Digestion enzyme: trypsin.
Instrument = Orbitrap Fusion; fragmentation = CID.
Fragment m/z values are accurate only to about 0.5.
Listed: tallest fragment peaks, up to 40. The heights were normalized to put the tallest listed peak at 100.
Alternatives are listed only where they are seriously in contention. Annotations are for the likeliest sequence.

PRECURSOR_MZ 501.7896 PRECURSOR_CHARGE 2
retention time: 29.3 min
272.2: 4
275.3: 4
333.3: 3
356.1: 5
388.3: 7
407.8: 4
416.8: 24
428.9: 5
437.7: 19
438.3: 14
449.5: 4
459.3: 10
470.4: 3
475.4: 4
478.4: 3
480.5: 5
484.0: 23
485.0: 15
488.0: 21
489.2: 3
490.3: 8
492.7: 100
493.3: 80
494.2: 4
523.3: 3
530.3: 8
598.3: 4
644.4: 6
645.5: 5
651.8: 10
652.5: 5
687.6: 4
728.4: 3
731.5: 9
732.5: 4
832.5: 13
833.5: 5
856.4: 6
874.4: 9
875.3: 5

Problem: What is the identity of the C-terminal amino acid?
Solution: Lysine, written K.

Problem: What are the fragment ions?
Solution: y2 +QK (275.3); y3 +L (388.3); y4 +A (459.3); y5 +A (530.3); y6 +N (644.4); y7 +S (731.5); y8 +T (832.5); y8++ (416.8); b3 +GLT (272.2); b8 (728.4); b9 +Q (856.4); b7-NH3 (598.3); precursor-H2O++ (492.7); y7 isotope (732.5); y8 isotope (833.5)

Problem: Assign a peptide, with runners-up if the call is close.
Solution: GLTSNAALQK
Certainty: almost certain
Alternative assignments: none in contention

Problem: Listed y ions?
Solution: y2, y3, y4, y5, y6, y7 and y8.

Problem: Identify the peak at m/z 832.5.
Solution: The peak at m/z 832.5 comes from y8, that is, the last 8 residues (TSNAALQK), charge 1+.